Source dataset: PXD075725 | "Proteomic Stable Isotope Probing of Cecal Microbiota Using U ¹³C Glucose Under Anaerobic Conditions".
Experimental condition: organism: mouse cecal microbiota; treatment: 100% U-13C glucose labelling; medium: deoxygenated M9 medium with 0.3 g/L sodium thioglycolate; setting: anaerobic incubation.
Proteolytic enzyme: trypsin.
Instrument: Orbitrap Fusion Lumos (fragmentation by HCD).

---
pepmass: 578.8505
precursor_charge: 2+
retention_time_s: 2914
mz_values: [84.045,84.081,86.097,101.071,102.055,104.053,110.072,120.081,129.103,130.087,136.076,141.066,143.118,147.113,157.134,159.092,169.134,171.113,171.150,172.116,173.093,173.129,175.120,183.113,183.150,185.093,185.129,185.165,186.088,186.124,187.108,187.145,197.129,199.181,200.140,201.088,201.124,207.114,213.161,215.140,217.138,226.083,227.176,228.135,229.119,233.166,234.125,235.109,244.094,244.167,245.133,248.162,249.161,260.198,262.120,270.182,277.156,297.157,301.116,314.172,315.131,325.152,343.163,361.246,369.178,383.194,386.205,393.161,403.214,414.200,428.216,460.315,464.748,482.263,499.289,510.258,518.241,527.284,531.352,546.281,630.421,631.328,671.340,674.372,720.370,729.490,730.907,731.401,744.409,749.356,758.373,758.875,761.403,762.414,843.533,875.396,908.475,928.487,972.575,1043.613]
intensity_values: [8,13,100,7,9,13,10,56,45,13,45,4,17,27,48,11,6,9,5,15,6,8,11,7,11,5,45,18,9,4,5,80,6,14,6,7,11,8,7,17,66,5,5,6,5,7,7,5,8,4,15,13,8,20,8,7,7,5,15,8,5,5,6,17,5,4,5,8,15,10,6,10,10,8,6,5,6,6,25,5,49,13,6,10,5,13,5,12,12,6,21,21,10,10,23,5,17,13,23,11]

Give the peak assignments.
  147.113 y1 +K
  248.162 y2 +T
  361.246 y3 +L
  460.315 y4 +V
  531.352 y5 +A
  630.421 y6 +V
  729.490 y7 +V
  843.533 y8 +N
  972.575 y9 +E
  1043.613 y10 +A
  185.129 b2 +LA
  314.172 b3 +E
  428.216 b4 +N
  527.284 b5 +V
  129.103 y1-H2O
  130.087 y1-NH3
  510.258 b5-NH3
  157.134 a2
  499.289 a5
  270.182 int(VVA)
  315.131 int(AEN)
  325.152 int(ENV-H2O)
  343.163 int(ENV)
  414.200 int(AENV)
  84.045 imm(E-H2O)
  84.081 imm(K-NH3)
  86.097 imm(L/I)
  102.055 imm(E)

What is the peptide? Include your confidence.
LAENVVAVLTK [99%]

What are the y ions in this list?
y1, y2, y3, y4, y5, y6, y7, y8, y9 and y10.